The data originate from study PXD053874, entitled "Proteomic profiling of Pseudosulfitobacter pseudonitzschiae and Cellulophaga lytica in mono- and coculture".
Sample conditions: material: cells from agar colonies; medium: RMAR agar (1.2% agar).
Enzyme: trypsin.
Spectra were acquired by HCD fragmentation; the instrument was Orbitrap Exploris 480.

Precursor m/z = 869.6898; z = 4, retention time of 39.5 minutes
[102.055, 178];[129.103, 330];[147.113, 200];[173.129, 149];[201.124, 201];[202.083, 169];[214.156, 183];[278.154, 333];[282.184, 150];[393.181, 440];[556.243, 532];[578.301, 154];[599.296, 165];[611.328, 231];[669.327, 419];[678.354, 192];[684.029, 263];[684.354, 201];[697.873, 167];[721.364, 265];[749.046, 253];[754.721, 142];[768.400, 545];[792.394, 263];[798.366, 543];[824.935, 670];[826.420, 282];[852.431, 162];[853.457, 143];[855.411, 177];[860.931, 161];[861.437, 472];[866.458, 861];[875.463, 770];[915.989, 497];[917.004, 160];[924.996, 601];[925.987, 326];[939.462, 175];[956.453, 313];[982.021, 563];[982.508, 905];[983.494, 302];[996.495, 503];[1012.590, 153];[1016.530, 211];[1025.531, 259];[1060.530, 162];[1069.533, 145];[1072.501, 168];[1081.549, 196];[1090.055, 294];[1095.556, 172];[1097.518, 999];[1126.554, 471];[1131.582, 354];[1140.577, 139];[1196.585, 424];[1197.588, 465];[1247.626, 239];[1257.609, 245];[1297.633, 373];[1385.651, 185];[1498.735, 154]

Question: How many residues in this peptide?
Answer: Its length is 32 residues.

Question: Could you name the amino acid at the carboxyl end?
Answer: K, lysine.

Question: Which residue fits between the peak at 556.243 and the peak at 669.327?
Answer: The gap amounts to 113.084; the matching residue is leucine or isoleucine (L/I) at residue mass 113.084.

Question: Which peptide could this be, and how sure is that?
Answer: NKASQETTSLHPLGALTVNSETVDLAELYDMK, probability 98%

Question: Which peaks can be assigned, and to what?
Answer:
y1	147.113
y2	278.154
y3	393.181
y4	556.243
y5	669.327
y6	798.366
y9	1097.518
y10	1196.585
y11	1297.633
b10	1060.530
b11	1197.588
b11^2	599.296
b15^2	768.400
b16^2	824.935
b17^2	875.463
b18^2	924.996
b19^2	982.021
b20^2	1025.531
b20^3	684.029
b21^2	1090.055
b22^2	1140.577
b24^2	1247.626
y1-H2O	129.103
y15-NH3^2	855.411
b17-H2O^2	866.458
b18-H2O^2	915.989
b20-H2O^2	1016.530
b21-NH3^2	1081.549
b22-H2O^2	1131.582
internal SL-CO	173.129
internal SL	201.124
internal NS	202.083
imm(E)	102.055

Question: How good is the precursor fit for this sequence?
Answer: Against the calculated m/z of 869.6870, the error is +3.2 ppm.

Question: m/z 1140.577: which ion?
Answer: m/z: 1140.577 | Ion: b22^2 | Description: the first 22 residues (NKASQETTSLHPLGALTVNSET), charge 2+